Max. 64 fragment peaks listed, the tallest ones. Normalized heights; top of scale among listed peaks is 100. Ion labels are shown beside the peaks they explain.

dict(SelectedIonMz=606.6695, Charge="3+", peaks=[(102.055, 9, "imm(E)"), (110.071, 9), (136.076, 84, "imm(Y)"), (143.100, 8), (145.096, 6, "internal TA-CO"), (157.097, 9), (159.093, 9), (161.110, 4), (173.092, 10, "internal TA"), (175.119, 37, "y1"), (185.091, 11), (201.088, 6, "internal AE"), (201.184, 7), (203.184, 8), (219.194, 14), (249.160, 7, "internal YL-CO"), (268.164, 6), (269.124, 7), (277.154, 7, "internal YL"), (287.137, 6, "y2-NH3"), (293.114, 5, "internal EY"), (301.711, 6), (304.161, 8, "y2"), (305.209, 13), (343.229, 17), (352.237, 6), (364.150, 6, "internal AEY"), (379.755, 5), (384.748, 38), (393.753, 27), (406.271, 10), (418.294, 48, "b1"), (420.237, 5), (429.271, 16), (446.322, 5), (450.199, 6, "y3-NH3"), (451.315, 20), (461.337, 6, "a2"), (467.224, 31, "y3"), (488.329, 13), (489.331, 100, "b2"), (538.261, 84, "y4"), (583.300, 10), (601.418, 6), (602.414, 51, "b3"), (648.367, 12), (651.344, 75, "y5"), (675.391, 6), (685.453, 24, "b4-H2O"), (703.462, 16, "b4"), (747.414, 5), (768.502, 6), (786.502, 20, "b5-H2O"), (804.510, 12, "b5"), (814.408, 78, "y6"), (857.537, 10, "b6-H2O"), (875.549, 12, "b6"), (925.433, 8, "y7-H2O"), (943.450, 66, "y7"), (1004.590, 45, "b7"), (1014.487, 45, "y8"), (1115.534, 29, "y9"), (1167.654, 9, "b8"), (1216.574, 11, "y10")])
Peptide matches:
  [+304.2054]-LALTTAEYLAYER	99%
Modified residues: an iTRAQ 8-plex tag on the N-terminus | Formula: C76[13C]7H132N19[15N]O25 | Bonds covered: 12 of 12 | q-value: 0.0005 | Protein match: Vacuolar proton pump subunit B (PHATRDRAFT_24978, B7FQQ8) | Observed mass: 1816.987 Da

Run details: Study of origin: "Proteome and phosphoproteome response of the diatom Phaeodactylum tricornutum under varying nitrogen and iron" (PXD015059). Organism of origin: Phaeodactylum tricornutum. Experimental condition: material: cells. Digestion enzyme: trypsin. The mass spectrometer used for acquisition was LTQ Orbitrap Velos.